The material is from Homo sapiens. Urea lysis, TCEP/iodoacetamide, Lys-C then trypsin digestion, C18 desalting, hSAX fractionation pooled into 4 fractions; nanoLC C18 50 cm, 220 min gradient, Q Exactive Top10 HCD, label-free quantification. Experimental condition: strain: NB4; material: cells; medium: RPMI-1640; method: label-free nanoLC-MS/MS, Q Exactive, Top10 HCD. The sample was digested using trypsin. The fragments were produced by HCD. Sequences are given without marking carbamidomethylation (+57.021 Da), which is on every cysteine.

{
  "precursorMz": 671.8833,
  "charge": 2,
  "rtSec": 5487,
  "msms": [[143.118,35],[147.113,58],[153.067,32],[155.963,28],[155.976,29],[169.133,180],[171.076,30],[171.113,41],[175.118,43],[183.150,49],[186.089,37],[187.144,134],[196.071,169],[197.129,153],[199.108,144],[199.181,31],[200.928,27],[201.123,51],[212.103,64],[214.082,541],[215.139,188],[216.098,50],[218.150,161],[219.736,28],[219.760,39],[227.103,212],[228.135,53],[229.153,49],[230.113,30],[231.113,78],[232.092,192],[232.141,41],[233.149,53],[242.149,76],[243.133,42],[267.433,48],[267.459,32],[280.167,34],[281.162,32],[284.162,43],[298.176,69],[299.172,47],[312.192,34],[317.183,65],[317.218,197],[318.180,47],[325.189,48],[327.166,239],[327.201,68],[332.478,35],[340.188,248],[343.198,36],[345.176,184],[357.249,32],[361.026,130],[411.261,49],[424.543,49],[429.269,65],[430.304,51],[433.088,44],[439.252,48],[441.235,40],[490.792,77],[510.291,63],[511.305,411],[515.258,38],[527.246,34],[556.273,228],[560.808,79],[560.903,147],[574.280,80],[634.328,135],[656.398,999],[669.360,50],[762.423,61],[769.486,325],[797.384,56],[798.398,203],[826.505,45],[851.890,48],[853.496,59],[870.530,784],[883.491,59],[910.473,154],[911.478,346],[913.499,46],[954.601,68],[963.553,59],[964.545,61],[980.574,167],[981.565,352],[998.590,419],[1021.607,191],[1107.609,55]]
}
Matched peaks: 656.40 y6, 870.53 y8, 214.08 b2-H2O, 998.59 y9, 981.57 y9-NH3, 769.49 y7, 340.19 int(LPE), 327.17 b3-H2O, 556.27 b5-H2O, 227.10 int(PE), 317.22 y3, 232.09 b2, 215.14 int(TL), 345.18 b3, 980.57 y9-H2O, 218.15 y2, 197.13 int(TL-H2O), 199.11 int(PE-CO), 187.14 int(TL-CO), 574.28 b5, 490.79 y9-H2O 2+, 242.15 int(LQ), 317.18 a3, 212.10 int(QT-H2O), 510.29 int(PEIVA), 853.50 y8-NH3, 147.11 y1, 1107.61 b10-H2O, 430.30 y4, 201.12 y2-NH3, 669.36 b6-H2O, 325.19 int(TLQ-H2O), 243.13 int(EI), 171.11 int(VA), 441.24 int(TLPE), 343.20 int(TLQ), 143.12 int(VA-CO), 312.19 int(TLP), 230.11 int(QT)
Candidate peptides:
1. (carb)-STLQTLPEIVAK, 0.99
Calculated monoisotopic mass: 1341.7504 Da
Intensity explained: 62%
Bonds covered: 9 of 11
Order taken from the database: S1-T2, P7-E8